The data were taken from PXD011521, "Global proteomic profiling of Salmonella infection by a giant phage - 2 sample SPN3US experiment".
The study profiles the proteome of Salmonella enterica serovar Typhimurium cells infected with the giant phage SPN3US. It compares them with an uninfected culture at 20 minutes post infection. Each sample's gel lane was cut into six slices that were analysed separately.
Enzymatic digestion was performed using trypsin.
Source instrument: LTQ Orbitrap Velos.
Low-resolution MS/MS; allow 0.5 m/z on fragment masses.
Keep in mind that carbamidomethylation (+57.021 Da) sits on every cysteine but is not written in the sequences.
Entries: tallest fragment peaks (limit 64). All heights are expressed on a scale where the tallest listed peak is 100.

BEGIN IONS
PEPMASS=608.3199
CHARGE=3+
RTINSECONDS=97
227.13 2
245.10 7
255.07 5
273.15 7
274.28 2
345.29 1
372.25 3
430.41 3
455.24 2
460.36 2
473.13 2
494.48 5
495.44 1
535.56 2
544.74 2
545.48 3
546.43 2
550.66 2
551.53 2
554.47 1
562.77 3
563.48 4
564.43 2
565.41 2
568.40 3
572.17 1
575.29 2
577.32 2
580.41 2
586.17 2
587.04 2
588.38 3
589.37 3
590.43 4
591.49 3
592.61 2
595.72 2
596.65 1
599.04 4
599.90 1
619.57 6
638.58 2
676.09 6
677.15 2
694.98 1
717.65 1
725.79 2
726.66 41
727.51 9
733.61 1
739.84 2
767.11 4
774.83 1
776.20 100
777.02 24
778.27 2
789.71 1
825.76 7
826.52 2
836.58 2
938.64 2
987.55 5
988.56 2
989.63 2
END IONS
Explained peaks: {"460.36": "y4", "987.55": "y9", "494.48": "y9++", "562.77": "y10++ +H", "619.57": "y11++ +I", "676.09": "y12++ +L", "726.66": "y13++ +T", "776.20": "y14++ +V", "825.76": "y15++ +V", "273.15": "b2 +[Delta:H(2)C(2)]-M[Oxidation]V", "372.25": "b3 +V", "255.07": "b2-H2O", "568.40": "b5-H2O", "245.10": "a2", "988.56": "y9 isotope"}
Best candidate: [Delta:H(2)C(2)]-M[Oxidation]VVTLIHPIAMDDGLR [90%]
Mods: an acetaldehyde adduct on the N-terminus and oxidation on M1
Calculated mass: 1821.9481 Da
Error: -5.6 ppm
Bond coverage: 8 of 15
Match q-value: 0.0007
Residues the ladder does not order: P8-D12, D13-R16